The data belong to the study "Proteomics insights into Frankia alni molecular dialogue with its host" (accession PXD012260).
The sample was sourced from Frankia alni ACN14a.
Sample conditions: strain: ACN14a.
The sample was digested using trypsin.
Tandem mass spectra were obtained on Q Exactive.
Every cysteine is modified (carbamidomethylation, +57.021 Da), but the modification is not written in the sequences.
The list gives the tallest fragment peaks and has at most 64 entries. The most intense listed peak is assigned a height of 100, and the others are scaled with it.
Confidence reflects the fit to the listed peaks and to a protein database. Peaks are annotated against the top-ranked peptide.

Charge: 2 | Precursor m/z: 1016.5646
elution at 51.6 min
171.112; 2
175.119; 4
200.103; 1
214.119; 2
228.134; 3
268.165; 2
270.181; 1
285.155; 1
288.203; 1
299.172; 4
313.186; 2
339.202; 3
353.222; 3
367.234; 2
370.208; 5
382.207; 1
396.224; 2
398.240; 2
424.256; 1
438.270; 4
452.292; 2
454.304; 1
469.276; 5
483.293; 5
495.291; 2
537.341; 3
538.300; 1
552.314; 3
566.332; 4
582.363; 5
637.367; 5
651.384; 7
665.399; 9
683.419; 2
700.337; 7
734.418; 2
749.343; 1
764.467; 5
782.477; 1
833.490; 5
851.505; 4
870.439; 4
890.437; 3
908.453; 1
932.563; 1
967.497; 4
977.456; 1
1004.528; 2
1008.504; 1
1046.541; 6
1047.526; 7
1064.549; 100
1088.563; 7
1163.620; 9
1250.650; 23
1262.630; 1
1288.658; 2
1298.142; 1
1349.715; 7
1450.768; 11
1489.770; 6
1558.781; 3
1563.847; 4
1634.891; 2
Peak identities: 171.112 (b2), 175.119 (y1), 200.103 (internal QA), 228.134 (internal VQ), 268.165 (internal PGL), 270.181 (b3), 299.172 (internal AVQ), 313.186 (internal QAL), 339.202 (internal LPQ), 370.208 (internal AVQA), 396.224 (internal GLPQ), 398.240 (b4), 469.276 (b5), 582.363 (b6), 665.399 (b7-H2O), 700.337 (y6), 764.467 (b8-H2O), 782.477 (b8), 851.505 (b9-H2O), 870.439 (y8), 967.497 (y9), 1046.541 (y10-H2O), 1047.526 (y10-NH3), 1064.549 (y10), 1163.620 (y11), 1250.650 (y12), 1349.715 (y13), 1450.768 (y14), 1563.847 (y15), 1634.891 (y16)
Best candidate: VAVQALTVSVPPGLPQNGER
Confidence: 99%
Modifications: none
Elemental formula: C89H150N26O28
Monoisotopic mass: 2031.1113 Da
Matched intensity: 73%
Bonds covered: 13 of 19
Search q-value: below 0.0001
Species: Frankia alni
Order not shown by the fragments: V1-A2, G13-L14, P15-E19